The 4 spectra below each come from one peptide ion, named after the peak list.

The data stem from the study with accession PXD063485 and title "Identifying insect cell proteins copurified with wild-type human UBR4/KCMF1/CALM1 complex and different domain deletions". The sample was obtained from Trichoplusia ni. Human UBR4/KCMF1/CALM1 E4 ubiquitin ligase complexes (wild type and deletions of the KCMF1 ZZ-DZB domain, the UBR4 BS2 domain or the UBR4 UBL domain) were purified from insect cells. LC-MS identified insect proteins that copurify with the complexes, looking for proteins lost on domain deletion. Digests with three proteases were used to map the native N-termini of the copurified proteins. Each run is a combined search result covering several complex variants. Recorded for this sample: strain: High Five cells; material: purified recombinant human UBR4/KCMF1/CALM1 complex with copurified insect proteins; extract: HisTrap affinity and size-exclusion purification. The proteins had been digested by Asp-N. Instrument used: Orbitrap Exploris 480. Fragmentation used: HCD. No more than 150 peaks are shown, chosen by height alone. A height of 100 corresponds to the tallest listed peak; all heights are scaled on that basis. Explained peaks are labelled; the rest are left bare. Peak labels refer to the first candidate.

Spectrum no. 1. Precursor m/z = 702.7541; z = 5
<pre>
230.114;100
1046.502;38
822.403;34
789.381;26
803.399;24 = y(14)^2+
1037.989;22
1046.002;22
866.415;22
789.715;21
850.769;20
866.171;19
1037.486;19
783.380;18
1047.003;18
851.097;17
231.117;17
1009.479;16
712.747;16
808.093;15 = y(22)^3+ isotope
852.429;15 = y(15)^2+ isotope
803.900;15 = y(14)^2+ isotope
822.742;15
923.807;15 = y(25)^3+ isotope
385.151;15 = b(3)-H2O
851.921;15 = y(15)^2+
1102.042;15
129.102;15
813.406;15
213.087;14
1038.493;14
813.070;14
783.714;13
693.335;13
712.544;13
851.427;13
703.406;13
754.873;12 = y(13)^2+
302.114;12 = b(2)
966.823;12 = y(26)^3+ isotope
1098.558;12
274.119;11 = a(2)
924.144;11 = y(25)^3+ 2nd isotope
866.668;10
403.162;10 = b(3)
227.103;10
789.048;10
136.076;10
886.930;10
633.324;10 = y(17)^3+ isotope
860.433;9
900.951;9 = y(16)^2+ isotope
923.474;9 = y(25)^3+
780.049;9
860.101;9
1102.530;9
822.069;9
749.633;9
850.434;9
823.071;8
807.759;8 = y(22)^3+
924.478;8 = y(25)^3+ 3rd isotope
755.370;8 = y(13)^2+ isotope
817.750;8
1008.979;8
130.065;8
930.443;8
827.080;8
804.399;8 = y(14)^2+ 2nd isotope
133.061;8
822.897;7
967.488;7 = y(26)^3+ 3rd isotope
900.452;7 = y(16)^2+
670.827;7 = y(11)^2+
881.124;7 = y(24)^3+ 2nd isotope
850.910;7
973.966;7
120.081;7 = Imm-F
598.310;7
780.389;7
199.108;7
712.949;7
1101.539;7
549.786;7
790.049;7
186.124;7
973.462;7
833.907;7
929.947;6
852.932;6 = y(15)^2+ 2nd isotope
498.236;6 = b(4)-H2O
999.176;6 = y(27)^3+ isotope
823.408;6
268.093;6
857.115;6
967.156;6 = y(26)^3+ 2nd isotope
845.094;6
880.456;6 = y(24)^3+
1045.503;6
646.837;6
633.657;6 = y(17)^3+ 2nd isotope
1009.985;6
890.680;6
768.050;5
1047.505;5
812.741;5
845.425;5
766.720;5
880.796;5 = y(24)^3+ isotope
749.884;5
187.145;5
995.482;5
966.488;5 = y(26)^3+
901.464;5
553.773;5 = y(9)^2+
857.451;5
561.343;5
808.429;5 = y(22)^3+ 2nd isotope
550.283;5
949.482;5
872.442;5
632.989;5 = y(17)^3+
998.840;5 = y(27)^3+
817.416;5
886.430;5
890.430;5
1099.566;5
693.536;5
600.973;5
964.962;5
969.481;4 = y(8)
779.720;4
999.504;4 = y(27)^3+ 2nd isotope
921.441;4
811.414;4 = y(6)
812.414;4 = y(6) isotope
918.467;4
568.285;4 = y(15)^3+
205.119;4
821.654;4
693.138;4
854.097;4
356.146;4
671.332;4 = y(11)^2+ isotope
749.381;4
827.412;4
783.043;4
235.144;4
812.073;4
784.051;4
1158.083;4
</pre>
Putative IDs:
1) DWTLPEEAFPLRSAPPPPPAPHHASPHHQRH | very high

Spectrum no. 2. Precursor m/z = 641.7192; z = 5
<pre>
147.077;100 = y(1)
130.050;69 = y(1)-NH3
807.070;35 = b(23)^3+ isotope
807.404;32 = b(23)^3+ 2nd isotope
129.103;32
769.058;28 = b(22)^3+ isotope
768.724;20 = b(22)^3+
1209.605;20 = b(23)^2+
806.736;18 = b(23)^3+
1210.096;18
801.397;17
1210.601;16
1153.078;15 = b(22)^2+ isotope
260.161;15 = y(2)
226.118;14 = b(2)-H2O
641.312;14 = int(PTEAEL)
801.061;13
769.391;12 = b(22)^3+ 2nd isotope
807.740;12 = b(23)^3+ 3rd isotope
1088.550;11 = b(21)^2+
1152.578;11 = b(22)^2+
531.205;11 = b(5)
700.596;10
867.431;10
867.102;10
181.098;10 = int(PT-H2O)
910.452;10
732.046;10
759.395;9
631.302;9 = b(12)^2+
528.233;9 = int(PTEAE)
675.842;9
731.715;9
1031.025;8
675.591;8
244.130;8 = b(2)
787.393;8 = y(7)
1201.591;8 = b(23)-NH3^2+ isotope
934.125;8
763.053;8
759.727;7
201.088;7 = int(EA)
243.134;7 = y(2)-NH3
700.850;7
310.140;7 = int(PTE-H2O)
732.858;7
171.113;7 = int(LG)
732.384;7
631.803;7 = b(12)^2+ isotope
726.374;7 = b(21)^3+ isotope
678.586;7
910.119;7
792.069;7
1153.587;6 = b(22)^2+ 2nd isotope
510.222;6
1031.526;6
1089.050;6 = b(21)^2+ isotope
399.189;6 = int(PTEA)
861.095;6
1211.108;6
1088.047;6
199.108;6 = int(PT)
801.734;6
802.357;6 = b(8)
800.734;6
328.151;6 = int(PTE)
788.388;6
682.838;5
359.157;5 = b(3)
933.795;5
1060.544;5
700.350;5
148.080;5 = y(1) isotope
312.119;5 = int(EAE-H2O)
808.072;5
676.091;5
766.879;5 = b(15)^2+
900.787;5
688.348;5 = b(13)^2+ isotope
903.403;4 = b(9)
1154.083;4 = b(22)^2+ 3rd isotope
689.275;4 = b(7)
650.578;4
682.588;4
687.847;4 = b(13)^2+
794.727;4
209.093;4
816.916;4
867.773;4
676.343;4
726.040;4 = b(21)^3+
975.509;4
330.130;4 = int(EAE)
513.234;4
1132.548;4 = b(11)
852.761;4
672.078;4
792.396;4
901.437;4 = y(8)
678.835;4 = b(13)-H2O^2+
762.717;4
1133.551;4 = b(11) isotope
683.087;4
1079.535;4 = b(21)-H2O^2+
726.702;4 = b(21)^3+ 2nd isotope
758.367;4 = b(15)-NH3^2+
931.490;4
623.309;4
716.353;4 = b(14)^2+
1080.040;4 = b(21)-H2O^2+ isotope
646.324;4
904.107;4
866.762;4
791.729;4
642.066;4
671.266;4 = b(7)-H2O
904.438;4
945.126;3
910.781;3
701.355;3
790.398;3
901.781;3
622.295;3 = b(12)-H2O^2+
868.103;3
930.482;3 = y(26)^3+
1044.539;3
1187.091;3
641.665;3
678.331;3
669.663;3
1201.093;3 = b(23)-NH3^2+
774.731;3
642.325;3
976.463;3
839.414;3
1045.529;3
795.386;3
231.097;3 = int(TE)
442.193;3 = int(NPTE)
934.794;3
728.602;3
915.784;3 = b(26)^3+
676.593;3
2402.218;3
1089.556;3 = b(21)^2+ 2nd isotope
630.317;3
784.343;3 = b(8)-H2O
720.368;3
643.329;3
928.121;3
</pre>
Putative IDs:
1) DKDGDGTITTKELGTVMRSLGQNPTEAELQ | very high

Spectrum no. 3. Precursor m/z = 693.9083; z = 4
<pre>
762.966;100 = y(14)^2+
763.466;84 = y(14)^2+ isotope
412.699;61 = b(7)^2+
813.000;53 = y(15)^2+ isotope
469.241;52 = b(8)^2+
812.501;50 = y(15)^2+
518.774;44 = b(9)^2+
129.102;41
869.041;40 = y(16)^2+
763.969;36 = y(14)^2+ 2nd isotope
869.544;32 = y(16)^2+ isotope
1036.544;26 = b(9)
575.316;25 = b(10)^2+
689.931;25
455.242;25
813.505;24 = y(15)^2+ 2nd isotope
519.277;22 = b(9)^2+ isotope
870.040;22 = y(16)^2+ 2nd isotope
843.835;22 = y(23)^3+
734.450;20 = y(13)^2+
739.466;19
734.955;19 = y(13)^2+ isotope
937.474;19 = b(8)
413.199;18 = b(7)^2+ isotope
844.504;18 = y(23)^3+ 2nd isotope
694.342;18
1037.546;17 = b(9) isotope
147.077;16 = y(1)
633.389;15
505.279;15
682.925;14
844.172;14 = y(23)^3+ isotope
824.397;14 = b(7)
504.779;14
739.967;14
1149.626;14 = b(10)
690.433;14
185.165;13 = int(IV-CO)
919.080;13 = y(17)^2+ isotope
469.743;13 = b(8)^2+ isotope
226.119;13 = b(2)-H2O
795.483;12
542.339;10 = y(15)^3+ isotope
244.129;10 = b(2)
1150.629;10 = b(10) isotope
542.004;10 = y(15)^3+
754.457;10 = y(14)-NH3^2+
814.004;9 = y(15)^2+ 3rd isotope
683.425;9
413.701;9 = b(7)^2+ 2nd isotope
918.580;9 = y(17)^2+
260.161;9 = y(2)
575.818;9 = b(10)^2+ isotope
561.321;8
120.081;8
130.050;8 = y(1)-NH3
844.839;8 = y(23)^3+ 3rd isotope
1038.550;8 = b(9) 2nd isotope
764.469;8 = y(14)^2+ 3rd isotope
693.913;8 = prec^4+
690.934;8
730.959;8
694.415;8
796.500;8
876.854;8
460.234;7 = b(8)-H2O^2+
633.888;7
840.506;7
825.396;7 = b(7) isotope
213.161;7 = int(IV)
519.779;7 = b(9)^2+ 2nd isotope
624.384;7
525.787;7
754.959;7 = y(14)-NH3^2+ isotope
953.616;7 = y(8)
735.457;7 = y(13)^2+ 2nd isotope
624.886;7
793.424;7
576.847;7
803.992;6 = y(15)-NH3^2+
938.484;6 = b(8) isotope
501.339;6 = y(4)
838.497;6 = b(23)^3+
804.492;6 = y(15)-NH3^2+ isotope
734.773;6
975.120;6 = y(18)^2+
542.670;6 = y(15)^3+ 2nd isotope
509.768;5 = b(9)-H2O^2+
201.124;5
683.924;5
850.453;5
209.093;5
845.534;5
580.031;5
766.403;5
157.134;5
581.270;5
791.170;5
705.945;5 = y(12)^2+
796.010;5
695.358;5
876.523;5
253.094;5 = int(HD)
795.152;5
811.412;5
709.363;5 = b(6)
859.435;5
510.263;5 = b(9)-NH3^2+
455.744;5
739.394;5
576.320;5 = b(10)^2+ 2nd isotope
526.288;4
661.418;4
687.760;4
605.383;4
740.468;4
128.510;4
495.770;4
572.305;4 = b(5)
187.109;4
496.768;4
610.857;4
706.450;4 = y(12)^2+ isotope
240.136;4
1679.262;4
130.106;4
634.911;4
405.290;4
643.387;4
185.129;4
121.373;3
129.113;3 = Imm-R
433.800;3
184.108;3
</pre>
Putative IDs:
1) DKSQIHDIVLVGGSTRIPKVQKLLQ | very high

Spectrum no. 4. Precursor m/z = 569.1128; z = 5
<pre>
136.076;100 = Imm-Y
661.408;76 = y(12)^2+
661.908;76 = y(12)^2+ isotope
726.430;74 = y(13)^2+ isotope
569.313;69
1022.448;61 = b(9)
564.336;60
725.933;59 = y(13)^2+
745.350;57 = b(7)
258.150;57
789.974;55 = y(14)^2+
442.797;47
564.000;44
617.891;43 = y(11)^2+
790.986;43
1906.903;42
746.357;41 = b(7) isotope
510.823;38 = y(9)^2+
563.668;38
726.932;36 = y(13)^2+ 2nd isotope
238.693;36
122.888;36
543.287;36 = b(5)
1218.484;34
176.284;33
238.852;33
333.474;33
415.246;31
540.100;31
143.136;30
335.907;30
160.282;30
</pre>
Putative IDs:
1) DGRTLSDYNIQKESTLHLVLRLRGG | high